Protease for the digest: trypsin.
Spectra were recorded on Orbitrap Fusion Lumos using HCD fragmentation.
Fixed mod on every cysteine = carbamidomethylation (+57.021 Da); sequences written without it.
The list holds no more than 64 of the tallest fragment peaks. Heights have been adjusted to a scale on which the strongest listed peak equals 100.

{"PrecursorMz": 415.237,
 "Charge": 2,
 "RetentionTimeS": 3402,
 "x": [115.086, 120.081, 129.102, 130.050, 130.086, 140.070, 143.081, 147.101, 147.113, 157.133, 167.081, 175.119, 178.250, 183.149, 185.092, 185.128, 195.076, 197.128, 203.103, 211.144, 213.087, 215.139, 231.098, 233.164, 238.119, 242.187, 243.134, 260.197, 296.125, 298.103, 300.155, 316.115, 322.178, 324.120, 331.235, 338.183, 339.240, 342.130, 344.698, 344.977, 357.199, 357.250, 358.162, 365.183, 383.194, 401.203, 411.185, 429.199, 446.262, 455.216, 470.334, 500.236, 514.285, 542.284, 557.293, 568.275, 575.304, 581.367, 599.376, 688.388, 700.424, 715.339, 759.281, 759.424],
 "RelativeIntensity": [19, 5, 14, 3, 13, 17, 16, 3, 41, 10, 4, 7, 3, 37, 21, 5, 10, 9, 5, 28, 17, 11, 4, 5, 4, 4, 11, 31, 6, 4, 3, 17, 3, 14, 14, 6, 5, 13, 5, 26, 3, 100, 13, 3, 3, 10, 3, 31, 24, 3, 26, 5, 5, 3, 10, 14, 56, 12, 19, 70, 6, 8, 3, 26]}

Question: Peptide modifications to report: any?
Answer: No.

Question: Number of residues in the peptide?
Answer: Residues: 7.

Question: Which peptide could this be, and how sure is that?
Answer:
* ETELPIK 98%

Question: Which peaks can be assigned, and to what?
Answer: 129.102 [y1-H2O+], 130.086 [y1-NH3+], 147.113 [y1+], 203.103 [a2+], 213.087 [b2-H2O+], 231.098 [b2+], 242.187 [y2-H2O+], 260.197 [y2+], 339.240 [y3-H2O+], 342.130 [b3-H2O+], 357.250 [y3+], 455.216 [b4-H2O+], 470.334 [y4+], 581.367 [y5-H2O+], 599.376 [y5+], 700.424 [y6+]
Probably mixed in: AALEDAIK [z=2] - 143.081 [b2+], 331.235 [y3+], 446.262 [y4+], 500.236 [b5+], 575.304 [y5+], 688.388 [y6+], 759.424 [y7+]